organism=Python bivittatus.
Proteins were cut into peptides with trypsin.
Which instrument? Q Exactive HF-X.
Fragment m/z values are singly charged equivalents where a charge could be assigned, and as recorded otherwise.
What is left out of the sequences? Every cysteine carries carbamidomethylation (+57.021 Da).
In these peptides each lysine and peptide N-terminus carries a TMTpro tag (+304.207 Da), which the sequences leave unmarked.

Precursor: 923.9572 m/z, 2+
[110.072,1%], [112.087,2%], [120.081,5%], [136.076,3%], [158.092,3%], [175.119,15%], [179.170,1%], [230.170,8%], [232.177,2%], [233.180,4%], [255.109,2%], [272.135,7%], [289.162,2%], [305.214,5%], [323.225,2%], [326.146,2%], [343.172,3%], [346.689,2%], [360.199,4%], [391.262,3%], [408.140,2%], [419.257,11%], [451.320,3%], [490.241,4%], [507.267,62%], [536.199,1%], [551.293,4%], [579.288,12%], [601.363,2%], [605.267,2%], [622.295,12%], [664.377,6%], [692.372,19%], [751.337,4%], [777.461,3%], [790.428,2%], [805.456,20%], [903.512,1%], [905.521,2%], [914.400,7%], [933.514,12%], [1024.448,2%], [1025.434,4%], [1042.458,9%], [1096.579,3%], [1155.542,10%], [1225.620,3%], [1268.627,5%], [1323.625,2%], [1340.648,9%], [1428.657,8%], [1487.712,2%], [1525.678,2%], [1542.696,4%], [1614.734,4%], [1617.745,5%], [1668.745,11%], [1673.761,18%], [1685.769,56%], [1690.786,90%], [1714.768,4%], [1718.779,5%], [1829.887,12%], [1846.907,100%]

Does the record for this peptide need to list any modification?
No.

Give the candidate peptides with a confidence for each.
NCLIQYEDFANR (confident)

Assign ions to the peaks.
175.119,y1+
289.162,y2+
360.199,y3+
507.267,y4+
622.295,y5+
751.337,y6+
914.400,y7+
1042.458,y8+
1155.542,y9+
1268.627,y10+
1428.657,y11+
419.257,b1+
579.288,b2+
692.372,b3+
805.456,b4+
933.514,b5+
1096.579,b6+
1225.620,b7+
1340.648,b8+
1487.712,b9+
158.092,y1-NH3+
272.135,y2-NH3+
343.172,y3-NH3+
490.241,y4-NH3+
605.267,y5-NH3+
1024.448,y8-H2O+
1025.434,y8-NH3+
1323.625,b8-NH3+
391.262,a1+
551.293,a2+
664.377,a3+
777.461,a4+
905.521,a5+
1846.907,precursor+
408.140,internal-YED
536.199,internal-QYED
112.087,imm R-NH3
120.081,imm F
136.076,imm Y
305.214,whole tag

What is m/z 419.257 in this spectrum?
m/z 419.257 is b1+: the first residue (N), charge 1+.

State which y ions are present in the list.
y1, y2, y3, y4, y5, y6, y7, y8, y9, y10 and y11.

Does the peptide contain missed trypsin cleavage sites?
None.

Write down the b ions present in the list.
b1, b2, b3, b4, b5, b6, b7, b8 and b9.